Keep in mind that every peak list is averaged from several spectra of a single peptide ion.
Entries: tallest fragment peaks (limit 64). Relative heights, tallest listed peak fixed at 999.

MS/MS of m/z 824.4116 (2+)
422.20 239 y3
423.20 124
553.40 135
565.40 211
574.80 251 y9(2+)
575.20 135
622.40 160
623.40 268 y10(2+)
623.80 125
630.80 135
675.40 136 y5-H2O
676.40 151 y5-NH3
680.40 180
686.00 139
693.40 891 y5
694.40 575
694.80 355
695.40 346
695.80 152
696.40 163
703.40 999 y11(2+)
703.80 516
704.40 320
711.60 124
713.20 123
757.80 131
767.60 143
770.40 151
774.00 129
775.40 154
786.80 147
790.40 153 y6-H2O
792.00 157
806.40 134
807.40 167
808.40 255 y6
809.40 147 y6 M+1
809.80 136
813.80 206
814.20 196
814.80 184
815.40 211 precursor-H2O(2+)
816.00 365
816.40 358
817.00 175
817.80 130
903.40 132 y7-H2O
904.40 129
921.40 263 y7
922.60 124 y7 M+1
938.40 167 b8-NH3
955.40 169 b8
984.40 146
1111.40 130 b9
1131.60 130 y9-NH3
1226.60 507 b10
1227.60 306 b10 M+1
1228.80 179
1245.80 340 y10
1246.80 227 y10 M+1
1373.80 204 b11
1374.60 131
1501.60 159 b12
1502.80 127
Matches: {"LEC(+57.02)PNILDRDFQK": "99%"}
Modified residues: carbamidomethylation on C3
Intensity explained: 46%
Residues the ladder does not order: L1-E2, N5-I6

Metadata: This sample is of Danio rerio origin. Fragmentation was done with CID. Fragments were measured at unit resolution, so match them within 0.5 m/z.